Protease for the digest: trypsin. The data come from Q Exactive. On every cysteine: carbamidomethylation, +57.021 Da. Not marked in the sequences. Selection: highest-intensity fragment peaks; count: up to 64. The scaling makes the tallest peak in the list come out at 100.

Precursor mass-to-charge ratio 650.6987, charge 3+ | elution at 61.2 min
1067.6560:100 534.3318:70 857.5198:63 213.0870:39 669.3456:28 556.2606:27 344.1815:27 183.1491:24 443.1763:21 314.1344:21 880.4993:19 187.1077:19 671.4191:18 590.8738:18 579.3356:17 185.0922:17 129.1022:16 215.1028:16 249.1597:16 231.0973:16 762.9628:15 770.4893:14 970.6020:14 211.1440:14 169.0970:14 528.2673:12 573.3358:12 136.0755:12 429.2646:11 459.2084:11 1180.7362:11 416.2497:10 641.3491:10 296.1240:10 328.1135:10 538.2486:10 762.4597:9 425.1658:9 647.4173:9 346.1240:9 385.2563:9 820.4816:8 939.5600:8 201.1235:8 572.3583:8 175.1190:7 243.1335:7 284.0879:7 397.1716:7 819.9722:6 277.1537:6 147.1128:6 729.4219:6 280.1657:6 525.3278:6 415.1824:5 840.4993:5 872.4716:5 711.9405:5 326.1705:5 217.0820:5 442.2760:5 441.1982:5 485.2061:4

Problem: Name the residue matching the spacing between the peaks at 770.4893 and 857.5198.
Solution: The gap amounts to 87.0305; the matching residue is serine (S) at residue mass 87.0320.

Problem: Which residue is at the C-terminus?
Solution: Lysine [K].

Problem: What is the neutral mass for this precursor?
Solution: Neutral mass: 1949.074 Da; formula: (m/z − 1.00728) × 3.

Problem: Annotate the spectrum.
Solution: 147.1128 -> y(1); 416.2497 -> y(4); 671.4191 -> y(6); 770.4893 -> y(7); 857.5198 -> y(8); 429.2646 -> y(8)²⁺; 970.6020 -> y(9); 1067.6560 -> y(10); 534.3318 -> y(10)²⁺; 1180.7362 -> y(11); 590.8738 -> y(11)²⁺; 647.4173 -> y(12)²⁺; 711.9405 -> y(13)²⁺; 762.4597 -> y(14)²⁺; 819.9722 -> y(15)²⁺; 579.3356 -> y(16)³⁺; 215.1028 -> b(2); 129.1022 -> y(1)-H2O; 840.4993 -> y(8)-NH3; 525.3278 -> y(10)-H2O²⁺; 187.1077 -> a(2); 169.0970 -> int PA; 183.1491 -> int LP-CO; 185.0922 -> int DP-CO; 201.1235 -> int IS; 211.1440 -> int LP; 213.0870 -> int DP; 217.0820 -> int DT; 231.0973 -> int TE; 243.1335 -> int EL; 296.1240 -> int PDT-H2O; 314.1344 -> int PDT; 326.1705 -> int TEL-H2O; 328.1135 -> int DPD; 344.1815 -> int TEL; 346.1240 -> int DTE; 442.2760 -> int SVVR; 443.1763 -> int PDTE; 459.2084 -> int DTEL; 556.2606 -> int PDTEL; 669.3456 -> int PDTELL; 762.9628 -> y(14)²⁺ M+1; 820.4816 -> y(15)²⁺ M+1

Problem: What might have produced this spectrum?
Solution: VDPDTELLPISVVRPATK (high, 99%)